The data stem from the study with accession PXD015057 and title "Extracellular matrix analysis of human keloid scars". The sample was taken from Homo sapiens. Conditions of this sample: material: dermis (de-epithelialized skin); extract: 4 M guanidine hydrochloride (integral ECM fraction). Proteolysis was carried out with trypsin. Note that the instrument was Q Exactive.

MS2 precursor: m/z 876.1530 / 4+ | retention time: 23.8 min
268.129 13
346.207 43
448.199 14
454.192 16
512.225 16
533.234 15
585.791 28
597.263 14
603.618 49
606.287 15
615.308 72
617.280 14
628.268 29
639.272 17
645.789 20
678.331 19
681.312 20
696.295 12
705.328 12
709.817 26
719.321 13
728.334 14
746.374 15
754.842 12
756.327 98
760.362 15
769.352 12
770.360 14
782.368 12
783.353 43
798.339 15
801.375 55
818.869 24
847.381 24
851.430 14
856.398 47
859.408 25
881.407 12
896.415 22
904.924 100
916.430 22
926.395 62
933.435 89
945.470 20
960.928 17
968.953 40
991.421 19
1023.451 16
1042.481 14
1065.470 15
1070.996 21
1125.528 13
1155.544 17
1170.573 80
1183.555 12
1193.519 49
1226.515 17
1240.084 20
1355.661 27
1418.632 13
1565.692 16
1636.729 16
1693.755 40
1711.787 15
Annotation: 268.129 [P(ox)GP internal]; 346.207 [y4]; 454.192 [PP(ox)GAD internal]; 512.225 [b11^2]; 585.791 [y13^2]; 597.263 [b13^2]; 603.618 [y20^3]; 615.308 [y7]; 628.268 [P(ox)GDRGE internal]; 645.789 [b14^2]; 678.331 [y15^2]; 681.312 [b15^2]; 709.817 [b16^2]; 728.334 [a8]; 756.327 [b8]; 770.360 [y26^3]; 783.353 [b17^2]; 801.375 [y9]; 818.869 [b18^2]; 847.381 [b19^2]; 856.398 [y19^2]; 859.408 [y29^3]; 896.415 [y20-17^2]; 904.924 [y20^2]; 926.395 [b10]; 933.435 [y21^2]; 968.953 [y22^2]; 1023.451 [b11]; 1042.481 [y23^2]; 1065.470 [b24-17^2]; 1070.996 [y24^2]; 1170.573 [y13]; 1183.555 [y27^2]; 1193.519 [b13]; 1240.084 [y28^2]; 1355.661 [y15]; 1418.632 [b16]; 1565.692 [b17]; 1636.729 [b18]; 1693.755 [b19]; 1711.787 [y19]
Peptide candidates: {"GAP(ox)GDRGEP(ox)GPP(ox)GPAGFAGPP(ox)GADGQP(ox)GAKGEPGDAGAK": "35%", "something unlisted": "65%"}
Observed mass: 3500.583 Da